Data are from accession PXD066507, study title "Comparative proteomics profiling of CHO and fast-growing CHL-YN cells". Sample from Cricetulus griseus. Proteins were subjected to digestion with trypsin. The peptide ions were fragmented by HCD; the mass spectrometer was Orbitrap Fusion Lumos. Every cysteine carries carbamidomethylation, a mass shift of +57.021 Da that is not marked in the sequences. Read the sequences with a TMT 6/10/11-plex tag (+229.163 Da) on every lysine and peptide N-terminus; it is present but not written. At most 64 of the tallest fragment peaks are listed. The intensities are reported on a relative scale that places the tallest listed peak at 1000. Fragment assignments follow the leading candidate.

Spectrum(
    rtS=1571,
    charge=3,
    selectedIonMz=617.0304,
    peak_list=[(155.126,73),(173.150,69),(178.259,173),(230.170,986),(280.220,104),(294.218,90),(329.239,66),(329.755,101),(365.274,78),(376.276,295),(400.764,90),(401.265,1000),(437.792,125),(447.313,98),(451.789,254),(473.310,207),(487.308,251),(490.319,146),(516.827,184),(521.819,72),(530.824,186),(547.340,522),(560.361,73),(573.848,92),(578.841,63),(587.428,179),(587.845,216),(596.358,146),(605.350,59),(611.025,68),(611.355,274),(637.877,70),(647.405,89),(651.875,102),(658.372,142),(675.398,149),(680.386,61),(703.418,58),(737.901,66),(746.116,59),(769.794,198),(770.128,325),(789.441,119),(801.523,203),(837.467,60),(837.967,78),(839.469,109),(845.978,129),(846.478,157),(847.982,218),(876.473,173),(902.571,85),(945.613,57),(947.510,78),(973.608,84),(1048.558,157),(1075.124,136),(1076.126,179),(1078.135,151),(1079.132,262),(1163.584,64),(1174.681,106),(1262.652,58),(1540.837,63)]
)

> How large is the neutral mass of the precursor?
By the relation M = (m/z − 1.00728) × 3, M is 1848.069 Da.

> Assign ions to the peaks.
230.170 whole tag, 294.218 b_1^2+, 376.276 y_1, 401.265 b_3^2+, 451.789 b_4^2+, 487.308 b_5^2+, 490.319 y_2, 521.819 b_6-H2O^2+, 530.824 b_6^2+, 547.340 y_3, 578.841 b_7-H2O^2+, 587.428 b_1, 587.845 b_7^2+, 611.025 prec-H2O^3+, 611.355 prec-NH3^3+, 651.875 b_8^2+, 658.372 y_4-NH3, 675.398 y_4, 680.386 b_9^2+, 789.441 y_5, 801.523 b_3, 876.473 y_6, 902.571 b_4, 945.613 a_5, 947.510 y_7, 973.608 b_5, 1048.558 y_8, 1163.584 y_9, 1174.681 b_7, 1262.652 y_10

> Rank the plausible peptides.
KVDTASNQGNK, 99%

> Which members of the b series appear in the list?
b1, b3, b4, b5, b6, b7, b8 and b9.

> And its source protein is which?
Ribosome-binding protein 1 (I79_001876, G3GVX1), residues 686 to 696 (shared; other genes: 3).

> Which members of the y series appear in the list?
y1, y2, y3, y4, y5, y6, y7, y8, y9 and y10.